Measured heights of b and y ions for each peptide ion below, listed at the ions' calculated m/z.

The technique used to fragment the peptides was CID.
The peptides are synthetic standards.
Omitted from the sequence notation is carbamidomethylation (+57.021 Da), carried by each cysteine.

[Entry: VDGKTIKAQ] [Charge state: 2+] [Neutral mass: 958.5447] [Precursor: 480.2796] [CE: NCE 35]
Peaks
	147.076,5 y1+
	200.613,8 b4++
	215.103,6 b2+
	218.114,6 y2+
	272.124,2 b3+
	344.721,2 y6++
	346.208,8 y3+
	373.232,100 y7++
	400.219,8 b4+
	407.245,14 b8++
	430.745,77 y8++
	459.293,31 y4+
	501.267,3 b5+
	560.340,28 y5+
	614.351,11 b6+
	688.435,2 y6+
	742.446,11 b7+
	745.457,5 y7+
	813.483,9 b8+
	860.484,5 y8+

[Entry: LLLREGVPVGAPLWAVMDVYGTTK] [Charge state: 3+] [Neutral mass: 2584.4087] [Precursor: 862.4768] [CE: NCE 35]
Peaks
	248.160,2 y2+
	349.208,14 y3+
	406.230,23 y4+
	439.777,3 b8++
	489.311,2 b9++
	496.361,4 b4+
	507.252,2 y9++
	517.821,2 b10++
	553.340,12 b11++
	569.293,31 y5+
	601.866,10 b12++
	625.403,2 b5+
	635.810,7 y11++
	658.408,23 b13++
	668.361,21 y6+
	682.425,3 b6+
	692.352,4 y12++
	740.879,88 y13++
	751.448,60 b14++
	776.397,9 y14++
	781.493,60 b7+
	783.388,63 y7+
	786.967,91 b15++
	804.908,8 y15++
	836.501,100 b16++
	854.442,4 y16++
	878.546,2 b8+
	902.021,27 b17++
	902.969,69 y17++
	914.429,79 y8+
	952.503,6 y18++
	959.535,22 b18++
	977.614,13 b9+
	1009.069,48 b19++
	1013.497,67 y9+
	1034.636,9 b10+
	1045.535,2 y20++
	1084.534,53 y10+
	1090.600,54 b20++
	1105.673,66 b11+
	1119.111,41 b21++
	1123.586,3 y21++
	1169.635,15 b22++
	1180.128,3 y22++
	1202.726,1 b12+
	1220.159,10 b23++
	1236.670,2 y23++
	1270.614,22 y11+
	1315.810,10 b13+
	1383.698,3 y12+
	1480.750,16 y13+

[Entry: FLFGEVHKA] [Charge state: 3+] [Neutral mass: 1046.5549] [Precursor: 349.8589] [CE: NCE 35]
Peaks
	227.642,3 y4++
	261.160,15 b2+
	320.674,4 y6++
	394.208,100 y7++
	450.751,14 y8++

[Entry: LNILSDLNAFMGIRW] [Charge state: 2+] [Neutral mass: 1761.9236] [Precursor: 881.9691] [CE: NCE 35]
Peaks
	341.218,9 b3+
	361.198,75 y2+
	454.302,4 b4+
	474.282,9 y3+
	497.750,3 y8++
	531.304,62 y4+
	541.334,2 b5+
	611.805,82 y10++
	656.361,17 b6+
	662.344,43 y5+
	768.406,6 y13++
	769.445,85 b7+
	779.924,100 b14++
	809.413,50 y6+
	825.427,2 y14++
	954.525,27 b9+
	994.493,26 y8+
	1101.594,19 b10+
	1107.577,14 y9+
	1222.604,7 y10+
	1232.634,27 b11+
	1289.656,6 b12+
	1309.636,34 y11+
	1402.740,53 b13+
	1422.720,19 y12+
	1535.804,3 y13+
	1558.841,3 b14+

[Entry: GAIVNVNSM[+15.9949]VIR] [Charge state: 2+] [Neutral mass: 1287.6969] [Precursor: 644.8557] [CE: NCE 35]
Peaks
	242.150,21 b3+
	288.203,12 y2+
	341.218,24 b4+
	387.271,21 y3+
	417.729,2 y7++
	455.261,14 b5+
	474.750,3 y8++
	524.284,27 y9++
	534.307,11 y4+
	554.330,39 b6+
	580.826,39 y10++
	616.345,22 y11++
	621.339,33 y5+
	668.373,7 b7+
	735.382,100 y6+
	755.405,6 b8+
	834.450,38 y7+
	902.440,11 b9+
	948.493,99 y8+
	1001.508,13 b10+
	1047.562,28 y9+
	1114.593,32 b11+

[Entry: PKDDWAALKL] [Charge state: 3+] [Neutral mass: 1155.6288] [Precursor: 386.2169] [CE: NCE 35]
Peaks
	130.602,7 y2++
	132.102,5 y1+
	187.144,2 y3++
	222.663,12 y4++
	226.155,2 b2+
	228.608,12 b4++
	258.181,12 y5++
	260.197,9 y2+
	321.648,46 b5++
	341.182,1 b3+
	351.221,9 y6++
	357.166,84 b6++
	373.281,27 y3+
	392.685,5 b7++
	444.318,100 y4+
	449.227,1 b8++
	456.209,12 b4+
	513.274,8 b9++
	515.355,30 y5+
	530.295,5 y9++
	642.288,7 b5+
	701.434,4 y6+
	713.325,6 b6+
	897.446,4 b8+

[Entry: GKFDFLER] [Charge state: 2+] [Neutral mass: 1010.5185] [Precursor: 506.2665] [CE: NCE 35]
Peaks
	175.119,6 y1+
	186.124,20 b2+
	298.147,2 b5++
	304.162,5 y2+
	333.192,12 b3+
	417.246,9 y3+
	448.219,14 b4+
	477.756,5 y7++
	564.314,27 y4+
	595.287,4 b5+
	679.341,41 y5+
	708.372,3 b6+
	826.409,100 y6+
	837.414,9 b7+

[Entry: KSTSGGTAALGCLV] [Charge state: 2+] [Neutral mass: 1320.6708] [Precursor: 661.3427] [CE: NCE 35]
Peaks
	216.134,3 b2+
	231.170,14 y2+
	317.182,1 b3+
	391.201,7 y3+
	404.214,4 b4+
	437.735,1 b10++
	448.222,19 y4+
	461.235,4 b5+
	466.246,3 b11++
	518.257,4 b6+
	546.261,24 b12++
	561.307,39 y5+
	602.803,66 b13++
	619.305,14 b7+
	632.344,21 y6+
	690.342,26 b8+
	703.381,10 y7+
	761.379,64 b9+
	804.428,4 y8+
	861.450,4 y9+
	874.463,100 b10+
	918.471,7 y10+
	931.484,20 b11+
	1005.503,6 y11+
	1091.515,50 b12+
	1106.551,9 y12+
	1204.599,4 b13+